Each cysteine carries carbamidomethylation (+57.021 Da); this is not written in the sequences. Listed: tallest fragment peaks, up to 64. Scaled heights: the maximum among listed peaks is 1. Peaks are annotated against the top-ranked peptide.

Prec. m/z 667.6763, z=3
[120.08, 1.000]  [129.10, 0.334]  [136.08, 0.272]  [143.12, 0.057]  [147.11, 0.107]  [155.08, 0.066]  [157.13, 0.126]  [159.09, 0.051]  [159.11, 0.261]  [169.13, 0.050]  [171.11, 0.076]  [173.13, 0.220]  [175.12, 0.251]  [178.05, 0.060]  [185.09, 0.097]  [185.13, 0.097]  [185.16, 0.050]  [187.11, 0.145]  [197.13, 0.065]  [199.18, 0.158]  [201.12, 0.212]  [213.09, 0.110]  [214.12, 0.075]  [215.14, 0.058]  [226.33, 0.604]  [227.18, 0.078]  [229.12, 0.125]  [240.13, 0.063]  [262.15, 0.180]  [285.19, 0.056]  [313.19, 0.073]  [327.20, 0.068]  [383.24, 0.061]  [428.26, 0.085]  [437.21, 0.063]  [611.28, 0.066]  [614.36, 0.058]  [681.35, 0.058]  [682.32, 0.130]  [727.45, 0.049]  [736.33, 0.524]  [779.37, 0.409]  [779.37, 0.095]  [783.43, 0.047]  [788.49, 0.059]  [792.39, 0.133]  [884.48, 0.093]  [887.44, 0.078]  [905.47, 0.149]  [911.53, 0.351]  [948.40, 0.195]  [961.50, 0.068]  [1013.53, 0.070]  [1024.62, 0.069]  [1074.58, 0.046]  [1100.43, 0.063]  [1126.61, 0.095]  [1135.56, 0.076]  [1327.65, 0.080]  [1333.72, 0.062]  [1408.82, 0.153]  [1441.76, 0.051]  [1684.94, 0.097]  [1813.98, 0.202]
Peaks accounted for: y(1) +K at 147.11, y(3) +HV at 383.24, y(7) at 783.43, y(8) +T at 884.48, y(9) +E at 1013.53, y(10) +L at 1126.61, b(2) +VE at 229.12, y(1)-H2O at 129.10, a(2) at 201.12, imm Y at 136.08
Peptide candidates:
* VEGPSEYILETTDALHVK	fairly high, 90%
Formula: C89H141N21O31
Monoisotopic mass: 2000.0102 Da
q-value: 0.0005
Neutral mass: 2000.007 Da
Further peaks fit a co-eluting peptide: SVEFEPVRDTLLSVPGVR, charge 3, m/z 667.37; its peaks: y(1) at 175.12, b(2) at 187.11, y(4) at 428.26, y(6) at 614.36, y(7) at 727.45, y(13) at 1408.82, y(15) at 1684.94, y(16) at 1813.98

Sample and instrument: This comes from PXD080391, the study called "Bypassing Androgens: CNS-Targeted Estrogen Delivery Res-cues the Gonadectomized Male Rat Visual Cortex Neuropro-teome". The sample originates from Rattus norvegicus. Sample conditions: strain: Brown Norway; material: visual cortex. The protease used was trypsin. Instrument = Orbitrap Exploris 480.